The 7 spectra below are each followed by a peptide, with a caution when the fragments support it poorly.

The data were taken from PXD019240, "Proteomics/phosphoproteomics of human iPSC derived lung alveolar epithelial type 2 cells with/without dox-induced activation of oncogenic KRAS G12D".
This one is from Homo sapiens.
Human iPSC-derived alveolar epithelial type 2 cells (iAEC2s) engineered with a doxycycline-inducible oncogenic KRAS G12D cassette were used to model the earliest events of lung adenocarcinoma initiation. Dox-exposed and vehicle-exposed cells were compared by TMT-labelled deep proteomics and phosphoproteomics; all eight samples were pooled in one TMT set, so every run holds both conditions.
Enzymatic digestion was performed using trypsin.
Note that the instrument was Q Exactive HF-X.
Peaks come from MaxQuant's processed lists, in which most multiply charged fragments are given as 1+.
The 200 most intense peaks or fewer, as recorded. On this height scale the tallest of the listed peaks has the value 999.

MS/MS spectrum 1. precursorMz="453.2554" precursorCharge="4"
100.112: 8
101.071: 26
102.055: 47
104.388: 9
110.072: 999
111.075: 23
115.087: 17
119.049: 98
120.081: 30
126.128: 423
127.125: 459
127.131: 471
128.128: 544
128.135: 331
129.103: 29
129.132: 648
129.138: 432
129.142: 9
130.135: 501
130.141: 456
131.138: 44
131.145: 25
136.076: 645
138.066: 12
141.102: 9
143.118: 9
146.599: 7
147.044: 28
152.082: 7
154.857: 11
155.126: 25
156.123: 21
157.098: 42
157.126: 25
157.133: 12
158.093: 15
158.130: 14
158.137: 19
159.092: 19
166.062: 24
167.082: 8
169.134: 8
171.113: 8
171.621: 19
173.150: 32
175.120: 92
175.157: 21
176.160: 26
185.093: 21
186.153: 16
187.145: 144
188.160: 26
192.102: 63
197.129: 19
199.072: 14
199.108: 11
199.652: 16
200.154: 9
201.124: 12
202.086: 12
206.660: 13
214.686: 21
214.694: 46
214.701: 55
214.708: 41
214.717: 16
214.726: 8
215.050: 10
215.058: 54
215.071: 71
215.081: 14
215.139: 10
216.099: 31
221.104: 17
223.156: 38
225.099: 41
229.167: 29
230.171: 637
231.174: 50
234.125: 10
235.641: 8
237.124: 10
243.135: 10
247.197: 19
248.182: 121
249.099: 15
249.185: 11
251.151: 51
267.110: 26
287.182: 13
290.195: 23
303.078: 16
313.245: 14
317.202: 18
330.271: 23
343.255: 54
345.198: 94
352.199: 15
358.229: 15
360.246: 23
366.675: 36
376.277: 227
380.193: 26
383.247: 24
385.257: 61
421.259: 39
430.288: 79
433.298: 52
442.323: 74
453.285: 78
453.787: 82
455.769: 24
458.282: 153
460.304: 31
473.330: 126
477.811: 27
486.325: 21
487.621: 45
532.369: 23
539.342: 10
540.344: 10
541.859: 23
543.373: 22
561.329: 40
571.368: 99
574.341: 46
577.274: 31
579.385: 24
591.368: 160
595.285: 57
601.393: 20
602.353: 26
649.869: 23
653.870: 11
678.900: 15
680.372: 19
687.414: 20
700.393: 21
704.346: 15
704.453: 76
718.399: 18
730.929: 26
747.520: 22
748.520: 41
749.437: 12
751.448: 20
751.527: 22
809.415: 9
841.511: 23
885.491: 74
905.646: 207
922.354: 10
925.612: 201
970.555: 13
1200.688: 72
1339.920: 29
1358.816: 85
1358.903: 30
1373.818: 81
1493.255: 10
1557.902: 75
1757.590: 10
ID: unknown

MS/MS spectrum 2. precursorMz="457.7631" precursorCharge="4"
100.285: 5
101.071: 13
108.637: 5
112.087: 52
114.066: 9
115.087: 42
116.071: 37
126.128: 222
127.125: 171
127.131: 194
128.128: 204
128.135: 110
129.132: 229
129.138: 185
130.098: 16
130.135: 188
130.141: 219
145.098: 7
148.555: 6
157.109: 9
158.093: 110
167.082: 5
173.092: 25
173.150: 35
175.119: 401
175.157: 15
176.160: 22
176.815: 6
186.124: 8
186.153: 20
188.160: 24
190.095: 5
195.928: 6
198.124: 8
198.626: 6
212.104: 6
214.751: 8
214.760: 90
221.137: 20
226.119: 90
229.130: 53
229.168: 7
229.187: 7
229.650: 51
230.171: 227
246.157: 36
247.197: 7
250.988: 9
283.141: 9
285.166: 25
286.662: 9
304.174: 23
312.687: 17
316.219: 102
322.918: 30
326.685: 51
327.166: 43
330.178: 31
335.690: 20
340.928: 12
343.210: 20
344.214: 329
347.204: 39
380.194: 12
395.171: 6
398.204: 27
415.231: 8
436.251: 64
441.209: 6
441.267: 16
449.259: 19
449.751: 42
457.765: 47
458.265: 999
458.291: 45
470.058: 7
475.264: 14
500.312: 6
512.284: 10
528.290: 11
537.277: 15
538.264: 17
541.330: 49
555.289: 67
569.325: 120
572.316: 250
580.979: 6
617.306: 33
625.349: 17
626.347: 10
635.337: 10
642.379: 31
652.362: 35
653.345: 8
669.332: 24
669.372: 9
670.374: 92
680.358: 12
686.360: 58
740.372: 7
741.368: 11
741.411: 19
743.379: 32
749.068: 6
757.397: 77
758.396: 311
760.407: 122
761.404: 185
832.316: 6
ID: no peptide assigned

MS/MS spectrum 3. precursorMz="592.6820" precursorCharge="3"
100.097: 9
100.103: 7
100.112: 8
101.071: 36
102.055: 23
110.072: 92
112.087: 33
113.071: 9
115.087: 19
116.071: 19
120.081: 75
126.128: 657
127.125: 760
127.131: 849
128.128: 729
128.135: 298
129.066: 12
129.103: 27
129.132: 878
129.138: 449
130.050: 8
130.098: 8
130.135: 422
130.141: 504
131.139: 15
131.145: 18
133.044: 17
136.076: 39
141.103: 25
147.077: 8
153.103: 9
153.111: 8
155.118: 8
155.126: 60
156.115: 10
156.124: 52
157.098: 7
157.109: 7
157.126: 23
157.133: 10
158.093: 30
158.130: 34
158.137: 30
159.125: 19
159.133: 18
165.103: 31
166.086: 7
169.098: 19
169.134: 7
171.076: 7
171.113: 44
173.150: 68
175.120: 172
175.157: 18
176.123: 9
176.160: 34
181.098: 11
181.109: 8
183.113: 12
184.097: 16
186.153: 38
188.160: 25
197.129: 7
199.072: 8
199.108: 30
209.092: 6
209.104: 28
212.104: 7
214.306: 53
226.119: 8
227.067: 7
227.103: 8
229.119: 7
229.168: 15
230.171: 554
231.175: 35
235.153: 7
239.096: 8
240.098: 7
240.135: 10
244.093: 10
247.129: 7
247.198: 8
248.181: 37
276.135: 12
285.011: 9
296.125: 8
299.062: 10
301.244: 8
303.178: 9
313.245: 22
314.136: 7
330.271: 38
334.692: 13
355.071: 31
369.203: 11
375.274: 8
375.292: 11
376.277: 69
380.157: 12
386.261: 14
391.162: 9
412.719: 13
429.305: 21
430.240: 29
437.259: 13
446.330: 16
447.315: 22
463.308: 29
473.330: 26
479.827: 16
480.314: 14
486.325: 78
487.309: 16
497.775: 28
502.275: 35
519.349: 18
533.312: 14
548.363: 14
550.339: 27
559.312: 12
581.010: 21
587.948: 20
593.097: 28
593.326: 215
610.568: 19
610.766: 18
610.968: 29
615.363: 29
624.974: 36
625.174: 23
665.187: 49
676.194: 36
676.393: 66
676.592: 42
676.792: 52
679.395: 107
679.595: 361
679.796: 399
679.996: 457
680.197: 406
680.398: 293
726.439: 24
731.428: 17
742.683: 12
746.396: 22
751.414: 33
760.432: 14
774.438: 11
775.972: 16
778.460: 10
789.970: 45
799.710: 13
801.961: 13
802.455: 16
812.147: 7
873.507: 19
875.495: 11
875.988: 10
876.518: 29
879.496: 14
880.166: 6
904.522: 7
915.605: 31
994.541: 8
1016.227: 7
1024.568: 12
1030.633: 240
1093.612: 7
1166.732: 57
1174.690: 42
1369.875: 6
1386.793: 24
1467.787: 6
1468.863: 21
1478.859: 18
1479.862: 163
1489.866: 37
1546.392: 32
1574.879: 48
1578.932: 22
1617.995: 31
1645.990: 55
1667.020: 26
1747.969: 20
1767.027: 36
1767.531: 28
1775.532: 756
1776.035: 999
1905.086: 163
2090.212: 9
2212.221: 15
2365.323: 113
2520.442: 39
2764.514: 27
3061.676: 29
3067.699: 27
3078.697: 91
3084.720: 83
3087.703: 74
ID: no confident match

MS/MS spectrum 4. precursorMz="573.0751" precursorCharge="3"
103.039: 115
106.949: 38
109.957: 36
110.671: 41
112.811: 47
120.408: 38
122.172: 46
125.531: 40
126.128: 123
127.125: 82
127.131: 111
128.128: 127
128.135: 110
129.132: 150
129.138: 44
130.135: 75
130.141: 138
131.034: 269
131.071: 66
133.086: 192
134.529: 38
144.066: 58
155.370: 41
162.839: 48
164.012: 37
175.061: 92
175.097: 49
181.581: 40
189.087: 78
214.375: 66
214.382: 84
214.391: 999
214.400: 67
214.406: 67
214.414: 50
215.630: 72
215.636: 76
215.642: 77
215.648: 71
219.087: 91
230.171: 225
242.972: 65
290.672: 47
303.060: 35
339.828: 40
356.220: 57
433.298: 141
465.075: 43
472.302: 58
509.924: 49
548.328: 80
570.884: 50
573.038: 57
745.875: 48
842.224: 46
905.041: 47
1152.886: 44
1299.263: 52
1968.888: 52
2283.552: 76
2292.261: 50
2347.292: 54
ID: unknown

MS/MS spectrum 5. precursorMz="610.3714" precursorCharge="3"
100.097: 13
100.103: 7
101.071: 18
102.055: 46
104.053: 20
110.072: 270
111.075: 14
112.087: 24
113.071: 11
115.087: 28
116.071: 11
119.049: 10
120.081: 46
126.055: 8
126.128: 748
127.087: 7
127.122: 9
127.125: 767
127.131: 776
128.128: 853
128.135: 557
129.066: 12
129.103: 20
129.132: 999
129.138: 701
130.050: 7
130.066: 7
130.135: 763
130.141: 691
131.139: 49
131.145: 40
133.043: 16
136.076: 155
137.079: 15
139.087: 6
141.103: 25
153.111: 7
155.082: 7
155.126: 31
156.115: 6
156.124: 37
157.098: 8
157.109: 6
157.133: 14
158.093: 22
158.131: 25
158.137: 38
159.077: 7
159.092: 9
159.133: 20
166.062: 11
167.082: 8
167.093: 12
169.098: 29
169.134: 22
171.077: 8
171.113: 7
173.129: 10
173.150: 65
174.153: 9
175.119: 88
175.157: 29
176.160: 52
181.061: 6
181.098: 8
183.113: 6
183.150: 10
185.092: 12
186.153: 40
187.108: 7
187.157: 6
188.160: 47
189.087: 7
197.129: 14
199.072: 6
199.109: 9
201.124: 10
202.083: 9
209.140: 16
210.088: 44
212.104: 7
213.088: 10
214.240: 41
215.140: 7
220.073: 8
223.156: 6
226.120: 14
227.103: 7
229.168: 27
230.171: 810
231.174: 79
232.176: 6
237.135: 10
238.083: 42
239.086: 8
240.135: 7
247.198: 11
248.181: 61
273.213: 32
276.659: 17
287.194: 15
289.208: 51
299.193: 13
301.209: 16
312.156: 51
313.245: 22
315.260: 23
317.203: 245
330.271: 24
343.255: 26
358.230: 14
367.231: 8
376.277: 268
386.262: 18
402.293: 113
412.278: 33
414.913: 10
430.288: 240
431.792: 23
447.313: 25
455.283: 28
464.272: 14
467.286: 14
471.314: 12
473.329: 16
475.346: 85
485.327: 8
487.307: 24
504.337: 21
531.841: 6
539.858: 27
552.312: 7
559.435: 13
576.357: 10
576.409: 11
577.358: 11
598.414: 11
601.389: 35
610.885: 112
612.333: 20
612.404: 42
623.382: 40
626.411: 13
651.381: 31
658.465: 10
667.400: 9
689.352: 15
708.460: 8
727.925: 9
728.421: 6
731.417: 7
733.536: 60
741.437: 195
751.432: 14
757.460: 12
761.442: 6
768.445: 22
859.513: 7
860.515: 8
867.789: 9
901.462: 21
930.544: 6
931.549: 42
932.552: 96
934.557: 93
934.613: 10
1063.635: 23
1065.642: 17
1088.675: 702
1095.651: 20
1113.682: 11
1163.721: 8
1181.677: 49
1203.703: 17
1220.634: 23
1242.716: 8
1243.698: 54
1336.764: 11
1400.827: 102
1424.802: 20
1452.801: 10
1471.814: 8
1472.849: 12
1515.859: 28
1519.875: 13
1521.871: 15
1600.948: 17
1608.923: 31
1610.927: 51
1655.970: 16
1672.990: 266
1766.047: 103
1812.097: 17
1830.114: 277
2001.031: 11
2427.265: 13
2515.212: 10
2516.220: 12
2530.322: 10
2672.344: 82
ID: [TMT6plex]-SIPVDPEEK[TMT6plex]K[TMT6plex]
Chance of being right: 95%
Mass error: +0.5 ppm | Cleavages seen: 7 of 9 | Protein: Chromodomain-helicase-DNA-binding protein 2 (CHD2, O14647) | Protein's organism: Homo sapiens
Peak labels:
m/z 102.055: imm. E
m/z 126.128: tag reporter
m/z 127.122: tag reporter
m/z 127.125: tag reporter
m/z 127.131: tag reporter
m/z 128.128: tag reporter
m/z 128.135: tag reporter
m/z 129.132: tag reporter
m/z 129.138: tag reporter
m/z 130.135: tag reporter
m/z 130.141: tag reporter
m/z 131.139: tag reporter
m/z 131.145: tag reporter
m/z 230.171: whole tag
m/z 231.174: whole tag isotope
m/z 232.176: whole tag 2nd isotope
m/z 289.208: a1
m/z 312.156: internal PVD
m/z 317.203: b1
m/z 376.277: y1
m/z 402.293: a2
m/z 412.278: b2-H2O
m/z 430.288: b2
m/z 431.792: y3++
m/z 487.307: y4-H2O++
m/z 598.414: a4
m/z 626.411: b4
m/z 733.536: y2
m/z 741.437: b5
m/z 1088.675: y5
m/z 1203.703: y6

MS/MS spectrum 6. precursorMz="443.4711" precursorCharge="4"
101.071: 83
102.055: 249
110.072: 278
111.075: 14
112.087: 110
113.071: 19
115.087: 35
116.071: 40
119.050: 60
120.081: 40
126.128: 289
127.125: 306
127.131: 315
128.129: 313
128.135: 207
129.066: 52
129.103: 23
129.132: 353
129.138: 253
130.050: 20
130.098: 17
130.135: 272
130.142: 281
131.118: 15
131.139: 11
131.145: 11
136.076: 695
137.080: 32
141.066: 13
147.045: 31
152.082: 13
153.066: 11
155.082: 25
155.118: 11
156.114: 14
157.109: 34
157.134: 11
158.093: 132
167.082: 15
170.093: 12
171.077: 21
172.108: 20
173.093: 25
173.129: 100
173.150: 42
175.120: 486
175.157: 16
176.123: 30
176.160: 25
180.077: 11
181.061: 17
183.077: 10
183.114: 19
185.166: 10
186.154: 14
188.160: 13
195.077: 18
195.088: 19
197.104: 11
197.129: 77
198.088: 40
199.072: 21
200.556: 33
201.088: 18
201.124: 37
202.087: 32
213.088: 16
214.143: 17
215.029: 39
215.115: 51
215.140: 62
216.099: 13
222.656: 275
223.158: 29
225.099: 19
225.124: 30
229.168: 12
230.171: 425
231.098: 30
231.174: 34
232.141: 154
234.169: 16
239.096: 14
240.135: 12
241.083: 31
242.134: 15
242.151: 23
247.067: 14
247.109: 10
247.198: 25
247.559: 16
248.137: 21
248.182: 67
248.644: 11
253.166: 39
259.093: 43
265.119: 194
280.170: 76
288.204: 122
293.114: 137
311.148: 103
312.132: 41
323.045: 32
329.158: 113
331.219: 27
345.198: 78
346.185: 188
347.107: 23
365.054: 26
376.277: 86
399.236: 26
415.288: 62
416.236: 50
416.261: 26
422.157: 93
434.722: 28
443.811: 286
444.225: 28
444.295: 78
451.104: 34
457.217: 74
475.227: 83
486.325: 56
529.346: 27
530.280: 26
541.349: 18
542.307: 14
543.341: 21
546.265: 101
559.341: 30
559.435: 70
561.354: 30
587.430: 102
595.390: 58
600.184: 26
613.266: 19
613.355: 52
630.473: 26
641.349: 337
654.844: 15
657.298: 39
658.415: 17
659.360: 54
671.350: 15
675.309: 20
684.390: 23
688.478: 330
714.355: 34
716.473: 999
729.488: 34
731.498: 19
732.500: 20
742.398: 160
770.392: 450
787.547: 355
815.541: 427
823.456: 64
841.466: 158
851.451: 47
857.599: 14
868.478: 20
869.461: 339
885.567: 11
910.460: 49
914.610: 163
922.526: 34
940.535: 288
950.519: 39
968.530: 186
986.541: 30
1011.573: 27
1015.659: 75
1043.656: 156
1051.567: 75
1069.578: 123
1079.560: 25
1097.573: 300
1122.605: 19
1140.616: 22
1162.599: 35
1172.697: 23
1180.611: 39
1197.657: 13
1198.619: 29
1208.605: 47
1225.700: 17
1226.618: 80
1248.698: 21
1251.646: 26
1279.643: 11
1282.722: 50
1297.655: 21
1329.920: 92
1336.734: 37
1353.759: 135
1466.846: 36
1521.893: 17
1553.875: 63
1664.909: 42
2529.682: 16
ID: unassigned

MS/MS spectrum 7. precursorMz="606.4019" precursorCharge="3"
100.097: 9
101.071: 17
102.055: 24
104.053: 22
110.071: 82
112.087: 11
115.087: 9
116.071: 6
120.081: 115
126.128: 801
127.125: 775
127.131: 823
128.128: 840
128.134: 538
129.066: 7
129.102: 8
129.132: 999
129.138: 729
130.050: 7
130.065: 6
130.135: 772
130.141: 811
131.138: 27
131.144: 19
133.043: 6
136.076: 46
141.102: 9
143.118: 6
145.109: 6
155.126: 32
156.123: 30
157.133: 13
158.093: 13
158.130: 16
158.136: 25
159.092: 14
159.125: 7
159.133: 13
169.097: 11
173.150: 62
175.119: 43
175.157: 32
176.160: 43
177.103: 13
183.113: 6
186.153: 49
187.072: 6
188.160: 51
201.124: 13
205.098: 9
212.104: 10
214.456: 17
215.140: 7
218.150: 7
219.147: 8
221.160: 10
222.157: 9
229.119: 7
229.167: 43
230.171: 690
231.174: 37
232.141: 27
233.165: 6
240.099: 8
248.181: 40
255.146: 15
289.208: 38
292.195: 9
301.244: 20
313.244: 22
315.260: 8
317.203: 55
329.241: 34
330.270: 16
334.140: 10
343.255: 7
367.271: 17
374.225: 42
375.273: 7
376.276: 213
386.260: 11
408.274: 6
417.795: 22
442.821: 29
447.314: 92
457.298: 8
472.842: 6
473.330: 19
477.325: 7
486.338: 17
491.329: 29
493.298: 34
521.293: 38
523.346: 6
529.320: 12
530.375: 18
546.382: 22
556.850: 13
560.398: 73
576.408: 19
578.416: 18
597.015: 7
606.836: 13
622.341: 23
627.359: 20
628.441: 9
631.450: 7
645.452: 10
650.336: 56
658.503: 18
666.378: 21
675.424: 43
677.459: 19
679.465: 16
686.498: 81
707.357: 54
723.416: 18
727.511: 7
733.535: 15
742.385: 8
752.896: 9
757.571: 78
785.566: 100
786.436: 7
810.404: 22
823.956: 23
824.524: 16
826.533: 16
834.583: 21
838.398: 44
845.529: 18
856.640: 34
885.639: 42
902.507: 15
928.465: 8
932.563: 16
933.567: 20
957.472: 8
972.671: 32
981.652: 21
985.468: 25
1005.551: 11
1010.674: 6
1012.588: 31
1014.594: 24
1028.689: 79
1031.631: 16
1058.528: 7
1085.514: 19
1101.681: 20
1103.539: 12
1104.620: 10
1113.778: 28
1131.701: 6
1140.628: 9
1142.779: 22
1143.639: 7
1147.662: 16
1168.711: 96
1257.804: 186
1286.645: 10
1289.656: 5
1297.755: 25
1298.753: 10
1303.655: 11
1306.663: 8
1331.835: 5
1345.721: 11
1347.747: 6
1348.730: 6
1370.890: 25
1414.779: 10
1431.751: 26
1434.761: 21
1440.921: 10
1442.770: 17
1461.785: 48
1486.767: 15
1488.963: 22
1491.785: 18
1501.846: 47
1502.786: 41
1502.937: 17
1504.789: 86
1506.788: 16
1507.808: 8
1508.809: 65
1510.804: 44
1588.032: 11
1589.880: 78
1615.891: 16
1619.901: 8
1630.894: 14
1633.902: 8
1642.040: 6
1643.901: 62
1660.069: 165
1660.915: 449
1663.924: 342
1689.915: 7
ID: [TMT6plex]-VK[TMT6plex]VVSGIDLAK[TMT6plex] via the M+1 peak
Chance of being right: 90%
Cleavages seen: 10 of 10
Peak labels:
m/z 126.128: tag reporter
m/z 127.125: tag reporter
m/z 127.131: tag reporter
m/z 128.128: tag reporter
m/z 128.134: tag reporter
m/z 129.132: tag reporter
m/z 129.138: tag reporter
m/z 130.135: tag reporter
m/z 130.141: tag reporter
m/z 131.138: tag reporter
m/z 131.144: tag reporter
m/z 230.171: whole tag
m/z 231.174: whole tag isotope
m/z 301.244: a1
m/z 329.241: b1
m/z 376.276: y1
m/z 442.821: b4++
m/z 447.314: y2
m/z 486.338: b5++
m/z 556.850: y9-H2O++
m/z 560.398: y3
m/z 658.503: a2
m/z 675.424: y4
m/z 686.498: b2
m/z 757.571: a3
m/z 785.566: b3
m/z 845.529: y6
m/z 932.563: y7
m/z 933.567: y7 isotope
m/z 1010.674: b6-H2O
m/z 1028.689: b6
m/z 1031.631: y8
m/z 1440.921: b10